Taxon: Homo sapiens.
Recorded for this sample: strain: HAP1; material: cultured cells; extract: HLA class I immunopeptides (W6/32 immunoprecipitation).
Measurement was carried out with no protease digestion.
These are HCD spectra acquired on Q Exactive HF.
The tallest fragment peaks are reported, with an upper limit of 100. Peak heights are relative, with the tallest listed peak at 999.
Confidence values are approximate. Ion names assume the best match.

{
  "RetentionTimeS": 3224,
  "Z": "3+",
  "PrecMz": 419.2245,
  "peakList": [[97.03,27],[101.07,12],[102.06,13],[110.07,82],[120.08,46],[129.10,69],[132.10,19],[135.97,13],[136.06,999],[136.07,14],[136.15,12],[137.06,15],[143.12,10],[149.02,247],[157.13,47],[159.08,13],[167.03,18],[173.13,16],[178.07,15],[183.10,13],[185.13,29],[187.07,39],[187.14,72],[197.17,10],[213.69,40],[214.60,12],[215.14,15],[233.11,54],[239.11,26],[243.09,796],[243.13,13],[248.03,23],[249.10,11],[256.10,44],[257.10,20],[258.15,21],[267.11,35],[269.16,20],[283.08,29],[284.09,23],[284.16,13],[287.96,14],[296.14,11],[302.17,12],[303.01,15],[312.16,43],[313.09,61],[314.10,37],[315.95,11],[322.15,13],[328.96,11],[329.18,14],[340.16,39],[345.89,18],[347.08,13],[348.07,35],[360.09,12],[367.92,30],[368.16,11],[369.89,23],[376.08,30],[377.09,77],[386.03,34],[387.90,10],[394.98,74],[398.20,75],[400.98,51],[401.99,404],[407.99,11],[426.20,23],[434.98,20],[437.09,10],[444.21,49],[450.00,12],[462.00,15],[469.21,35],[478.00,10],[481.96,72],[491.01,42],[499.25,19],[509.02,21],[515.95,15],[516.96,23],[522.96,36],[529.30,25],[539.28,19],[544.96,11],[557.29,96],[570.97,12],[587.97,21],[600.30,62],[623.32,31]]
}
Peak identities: 102.06 [E immonium] | 110.07 [H immonium] | 132.10 [y1] | 243.13 [y2-H2O] | 258.15 [b2] | 329.18 [b3] | 398.20 [y3] | 426.20 [b4-H2O] | 444.21 [b4] | 499.25 [y4] | 529.30 [a5] | 539.28 [b5-H2O] | 557.29 [b5] | 600.30 [y5]
Suggested sequence: KEADLVTTHEL
Match probability: 90%
Monoisotopic mass: 1254.6456 Da; Intensity explained: 11%; Bonds covered: 8 of 10; From protein: Disintegrin and metalloproteinase domain-containing protein 17 (ADAM17, P78536); Order not shown by the fragments: K1-E2, H9-E10